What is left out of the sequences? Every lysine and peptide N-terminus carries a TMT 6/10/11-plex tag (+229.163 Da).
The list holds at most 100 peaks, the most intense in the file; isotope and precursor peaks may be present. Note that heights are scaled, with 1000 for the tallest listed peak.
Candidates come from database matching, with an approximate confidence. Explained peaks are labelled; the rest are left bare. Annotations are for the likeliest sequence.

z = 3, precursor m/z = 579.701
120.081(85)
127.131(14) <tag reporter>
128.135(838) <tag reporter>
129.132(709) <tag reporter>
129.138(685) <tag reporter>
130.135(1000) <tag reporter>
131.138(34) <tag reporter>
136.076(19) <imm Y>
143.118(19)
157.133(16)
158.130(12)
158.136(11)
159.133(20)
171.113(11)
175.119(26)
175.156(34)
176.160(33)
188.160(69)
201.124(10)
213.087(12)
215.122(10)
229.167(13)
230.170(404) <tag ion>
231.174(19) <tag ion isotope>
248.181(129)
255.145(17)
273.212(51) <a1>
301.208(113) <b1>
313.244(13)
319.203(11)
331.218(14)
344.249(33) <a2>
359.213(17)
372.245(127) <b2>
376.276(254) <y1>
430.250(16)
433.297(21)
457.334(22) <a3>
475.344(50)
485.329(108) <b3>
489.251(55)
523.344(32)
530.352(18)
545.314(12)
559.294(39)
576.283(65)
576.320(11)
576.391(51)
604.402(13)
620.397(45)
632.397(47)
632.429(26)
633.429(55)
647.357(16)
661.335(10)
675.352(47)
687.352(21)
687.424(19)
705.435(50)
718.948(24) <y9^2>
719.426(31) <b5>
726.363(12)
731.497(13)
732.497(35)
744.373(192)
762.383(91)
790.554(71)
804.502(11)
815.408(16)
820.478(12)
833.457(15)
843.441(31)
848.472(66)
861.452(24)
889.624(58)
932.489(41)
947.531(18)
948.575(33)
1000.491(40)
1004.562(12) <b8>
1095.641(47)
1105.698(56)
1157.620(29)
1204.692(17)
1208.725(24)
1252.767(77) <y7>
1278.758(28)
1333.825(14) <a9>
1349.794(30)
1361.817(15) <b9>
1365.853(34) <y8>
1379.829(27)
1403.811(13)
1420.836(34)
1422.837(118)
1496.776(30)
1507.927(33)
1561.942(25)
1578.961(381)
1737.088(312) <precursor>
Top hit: AAIAYGLDKK, 98%
Modified residues: only the fixed ones
Chemical formula: C72[13C]12H140N15[15N]3O20
Explained intensity: 62%
Bond coverage: 6 of 9
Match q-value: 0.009
Measured neutral mass: 1736.081 Da

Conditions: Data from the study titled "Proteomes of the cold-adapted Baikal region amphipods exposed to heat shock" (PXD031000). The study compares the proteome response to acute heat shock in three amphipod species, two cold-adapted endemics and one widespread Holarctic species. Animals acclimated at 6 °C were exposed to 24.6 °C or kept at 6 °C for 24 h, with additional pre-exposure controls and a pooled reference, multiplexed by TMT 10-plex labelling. Conditions of this sample: organism: Eulimnogammarus verrucosus; material: whole body; mixed conditions: heat shock (24.6 °C, 24 h), control 6 °C before and after exposition, pooled reference. Protease for the digest: trypsin. The experiment used Q Exactive as its mass spectrometer. Fragment m/z values are singly charged equivalents where a charge could be assigned, and as recorded otherwise.